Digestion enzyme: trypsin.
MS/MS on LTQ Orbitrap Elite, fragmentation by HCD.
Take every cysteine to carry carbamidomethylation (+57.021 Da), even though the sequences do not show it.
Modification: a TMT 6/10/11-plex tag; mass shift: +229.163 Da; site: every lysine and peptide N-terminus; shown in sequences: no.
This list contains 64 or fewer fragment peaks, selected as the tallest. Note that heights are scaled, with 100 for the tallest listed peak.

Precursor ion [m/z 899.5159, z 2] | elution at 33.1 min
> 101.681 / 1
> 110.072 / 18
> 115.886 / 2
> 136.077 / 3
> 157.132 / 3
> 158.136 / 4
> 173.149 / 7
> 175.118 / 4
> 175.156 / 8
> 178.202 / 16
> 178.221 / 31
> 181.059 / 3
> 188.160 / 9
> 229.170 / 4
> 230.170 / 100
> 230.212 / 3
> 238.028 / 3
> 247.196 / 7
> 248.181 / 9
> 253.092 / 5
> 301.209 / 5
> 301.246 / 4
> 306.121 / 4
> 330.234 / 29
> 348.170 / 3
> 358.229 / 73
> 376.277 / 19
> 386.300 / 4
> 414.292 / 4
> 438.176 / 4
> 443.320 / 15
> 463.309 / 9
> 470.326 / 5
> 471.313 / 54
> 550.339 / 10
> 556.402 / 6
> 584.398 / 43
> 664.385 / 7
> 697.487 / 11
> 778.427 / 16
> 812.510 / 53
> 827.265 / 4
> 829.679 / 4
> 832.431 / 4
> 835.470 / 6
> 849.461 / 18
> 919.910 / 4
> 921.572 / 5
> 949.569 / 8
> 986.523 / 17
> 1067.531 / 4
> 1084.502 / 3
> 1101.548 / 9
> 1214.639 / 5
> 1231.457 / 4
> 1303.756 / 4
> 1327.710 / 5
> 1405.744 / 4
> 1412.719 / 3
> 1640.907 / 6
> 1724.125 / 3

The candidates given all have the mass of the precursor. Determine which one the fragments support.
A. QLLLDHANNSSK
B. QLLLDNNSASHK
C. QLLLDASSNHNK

A, namely QLLLDHANNSSK.

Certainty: confident
Fragment annotation: whole tag 230.170, b1 358.229, b2 471.313, b5 812.510, b3 584.398, a1 330.234, y1 376.277, imm H 110.072, y6 849.461, y7 986.523, y5 778.427, a2 443.320, b4 697.487, y3 550.339, y2 463.309, y8 1101.548, b6 949.569, y4 664.385, a3 556.402, internal DH 253.092, y9 1214.639, y10 1327.710, a6 921.572, internal DHAN 438.176, y6-NH3 832.431